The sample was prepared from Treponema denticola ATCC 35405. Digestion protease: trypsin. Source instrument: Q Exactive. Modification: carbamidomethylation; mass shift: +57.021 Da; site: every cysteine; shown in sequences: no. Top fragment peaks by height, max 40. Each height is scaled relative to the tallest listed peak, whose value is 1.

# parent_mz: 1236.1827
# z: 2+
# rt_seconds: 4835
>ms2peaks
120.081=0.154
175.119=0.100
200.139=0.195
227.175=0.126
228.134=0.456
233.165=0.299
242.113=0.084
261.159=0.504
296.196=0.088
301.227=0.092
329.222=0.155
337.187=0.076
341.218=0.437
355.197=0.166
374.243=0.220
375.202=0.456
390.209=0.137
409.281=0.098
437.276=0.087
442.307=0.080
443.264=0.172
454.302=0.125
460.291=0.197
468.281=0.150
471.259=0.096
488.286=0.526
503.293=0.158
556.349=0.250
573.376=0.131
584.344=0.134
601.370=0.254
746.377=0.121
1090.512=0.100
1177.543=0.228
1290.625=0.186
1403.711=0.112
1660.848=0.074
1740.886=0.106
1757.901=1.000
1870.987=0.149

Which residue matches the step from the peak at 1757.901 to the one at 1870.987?
The two peaks differ by 113.086; this matches leucine or isoleucine (L/I), residue mass 113.084.

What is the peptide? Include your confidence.
1. IFLNILPGSLIISSQENEIGSAR, 99%

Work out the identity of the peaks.
  175.119 y(1)
  390.209 y(4)
  503.293 y(5)
  746.377 y(7)
  1090.512 y(10)
  1177.543 y(11)
  1290.625 y(12)
  1403.711 y(13)
  1660.848 y(16)
  1757.901 y(17)
  1870.987 y(18)
  261.159 b(2)
  374.243 b(3)
  488.286 b(4)
  601.370 b(5)
  1740.886 y(17)-NH3
  471.259 b(4)-NH3
  584.344 b(5)-NH3
  233.165 a(2)
  460.291 a(4)
  573.376 a(5)
  200.139 int LN-CO
  227.175 int IL
  228.134 int LN
  242.113 int PGS
  341.218 int LNI
  355.197 int LPGS
  375.202 int FLN
  454.302 int LNIL
  468.281 int PGSLI
  120.081 imm. F

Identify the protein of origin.
Beta sliding clamp (dnaN, Q73R60), residues 281 to 303.

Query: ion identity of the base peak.
Identity of m/z 1757.901: y(17) - the last 17 residues (PGSLIISSQENEIGSAR), charge 1+.

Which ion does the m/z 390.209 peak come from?
What appears at m/z 390.209 is y(4), namely the last 4 residues (GSAR), charge 1+.